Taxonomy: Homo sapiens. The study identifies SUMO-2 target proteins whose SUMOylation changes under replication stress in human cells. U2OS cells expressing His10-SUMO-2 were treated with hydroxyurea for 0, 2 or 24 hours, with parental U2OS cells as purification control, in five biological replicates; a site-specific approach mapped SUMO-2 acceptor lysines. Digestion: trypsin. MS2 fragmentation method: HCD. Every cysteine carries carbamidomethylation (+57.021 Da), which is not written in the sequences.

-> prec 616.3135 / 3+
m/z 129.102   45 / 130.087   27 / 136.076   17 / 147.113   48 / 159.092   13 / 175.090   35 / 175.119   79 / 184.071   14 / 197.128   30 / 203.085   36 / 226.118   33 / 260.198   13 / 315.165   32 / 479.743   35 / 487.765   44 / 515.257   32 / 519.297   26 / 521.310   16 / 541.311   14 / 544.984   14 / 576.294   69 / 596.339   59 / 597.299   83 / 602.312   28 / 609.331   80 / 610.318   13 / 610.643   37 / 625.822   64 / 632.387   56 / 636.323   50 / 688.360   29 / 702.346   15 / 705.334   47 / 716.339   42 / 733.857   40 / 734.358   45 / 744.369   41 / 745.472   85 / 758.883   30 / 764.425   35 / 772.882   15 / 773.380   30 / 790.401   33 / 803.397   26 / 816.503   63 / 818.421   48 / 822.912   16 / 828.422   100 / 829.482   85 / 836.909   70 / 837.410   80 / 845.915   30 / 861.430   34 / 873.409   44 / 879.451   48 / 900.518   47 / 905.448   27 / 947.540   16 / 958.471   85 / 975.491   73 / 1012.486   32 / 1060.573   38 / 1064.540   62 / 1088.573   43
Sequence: (-17.03)-QLRSEFERLECLQR
How sure: 99%
Competing matches: none
Chemical formula: C78H127N25O25S; Calculated monoisotopic mass: 1845.9156 Da; Precursor error: +1.7 ppm; Matched intensity: 39%; Bonds covered: 10 of 13; Protein: Plectin (PLEC, Q15149); Position in protein: 520-533; Organism: Homo sapiens; Residues whose order the peaks leave open: Q1-R3, S4-E5
Peak assignments: 597.299 is b5 | 837.410 is b13^2 iso1 | 175.119 is y1 | 836.909 is b13^2 | 576.294 is y4 | 625.822 is y9^2 | 636.323 is b10^2 | 818.421 is y6 | 705.334 is y5 | 734.358 is y11^2 iso1 | 873.409 is b7 | 487.765 is y7^2 | 716.339 is b11^2 | 744.369 is b6 | 733.857 is y11^2 | 610.643 is prec-NH3^3 | 226.118 is b4-NH3^2 | 1012.486 is b8-NH3 | 515.257 is b8^2 | 197.128 is a2 | 803.397 is y12-NH3^2 | 772.882 is b12^2